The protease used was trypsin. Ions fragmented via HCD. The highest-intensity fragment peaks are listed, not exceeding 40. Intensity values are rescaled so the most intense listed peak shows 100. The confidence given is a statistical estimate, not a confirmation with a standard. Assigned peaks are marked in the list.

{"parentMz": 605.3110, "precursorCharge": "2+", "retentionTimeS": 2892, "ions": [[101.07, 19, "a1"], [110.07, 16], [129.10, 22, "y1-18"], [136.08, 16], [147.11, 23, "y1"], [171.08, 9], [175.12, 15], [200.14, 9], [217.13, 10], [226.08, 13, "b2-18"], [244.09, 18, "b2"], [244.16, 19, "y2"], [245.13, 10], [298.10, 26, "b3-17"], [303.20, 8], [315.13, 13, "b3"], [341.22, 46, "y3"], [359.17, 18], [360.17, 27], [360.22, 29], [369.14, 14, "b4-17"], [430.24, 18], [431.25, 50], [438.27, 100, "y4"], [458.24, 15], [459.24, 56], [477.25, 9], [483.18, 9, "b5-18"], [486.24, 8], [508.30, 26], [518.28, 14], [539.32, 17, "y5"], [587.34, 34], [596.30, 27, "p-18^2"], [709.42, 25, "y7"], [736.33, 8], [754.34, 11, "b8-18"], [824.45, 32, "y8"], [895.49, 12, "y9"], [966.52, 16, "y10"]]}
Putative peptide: QDAADGITPPPK (confidence 99%)
Mods: none; Formula: C52H84N14O19; Monoisotopic mass: 1208.6037 Da; Explained intensity: 53%; Neutral mass: 1208.607 Da